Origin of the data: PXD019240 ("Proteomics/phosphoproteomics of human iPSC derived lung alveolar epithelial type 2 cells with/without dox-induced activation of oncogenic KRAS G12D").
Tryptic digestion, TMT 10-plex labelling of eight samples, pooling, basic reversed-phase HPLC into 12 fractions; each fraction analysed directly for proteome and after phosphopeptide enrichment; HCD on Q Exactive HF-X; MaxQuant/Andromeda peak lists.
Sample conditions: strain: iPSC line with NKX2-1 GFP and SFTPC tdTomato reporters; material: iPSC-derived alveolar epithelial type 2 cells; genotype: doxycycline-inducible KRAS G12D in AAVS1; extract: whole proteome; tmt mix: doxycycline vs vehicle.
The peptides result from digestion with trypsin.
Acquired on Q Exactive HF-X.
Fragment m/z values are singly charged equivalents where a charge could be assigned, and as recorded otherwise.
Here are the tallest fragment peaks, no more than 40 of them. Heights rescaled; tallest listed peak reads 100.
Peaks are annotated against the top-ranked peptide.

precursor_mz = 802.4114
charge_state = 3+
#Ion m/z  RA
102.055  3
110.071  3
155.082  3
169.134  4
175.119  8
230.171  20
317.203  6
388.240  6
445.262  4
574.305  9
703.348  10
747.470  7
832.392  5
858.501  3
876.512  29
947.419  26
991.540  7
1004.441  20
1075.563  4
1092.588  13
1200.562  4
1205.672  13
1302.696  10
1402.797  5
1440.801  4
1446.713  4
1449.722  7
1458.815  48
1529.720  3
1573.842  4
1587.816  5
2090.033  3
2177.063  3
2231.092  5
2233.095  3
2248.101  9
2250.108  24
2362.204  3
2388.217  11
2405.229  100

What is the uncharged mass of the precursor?
2404.212 Da, calculated as (m/z − 1.00728) × 3.

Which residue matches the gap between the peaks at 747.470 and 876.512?
The difference is 129.042, which corresponds to glutamate (E), residue mass 129.043.

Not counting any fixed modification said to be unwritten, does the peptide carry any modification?
Yes, a TMT 6/10/11-plex tag on the N-terminus and a TMT 6/10/11-plex tag on K16.

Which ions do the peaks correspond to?
175.119,y1+
747.470,y4+
876.512,y5+
991.540,y6+
1092.588,y7+
1205.672,y8+
1458.815,y11+
1573.842,y12+
317.203,b1+
388.240,b2+
445.262,b3+
574.305,b4+
703.348,b5+
832.392,b6+
947.419,b7+
1004.441,b8+
1200.562,b10+
1529.720,b13+
858.501,y5-H2O+
1075.563,y7-NH3+
1440.801,y11-H2O+
2405.229,prec+
155.082,int(GP)
102.055,imm(E)
230.171,whole tag

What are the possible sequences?
1. [TMT6plex]-SAGEEEDGPVLTDEQK[TMT6plex]SR, almost certain, 99%

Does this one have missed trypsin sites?
Yes, 1; the enzyme did not cut after K16.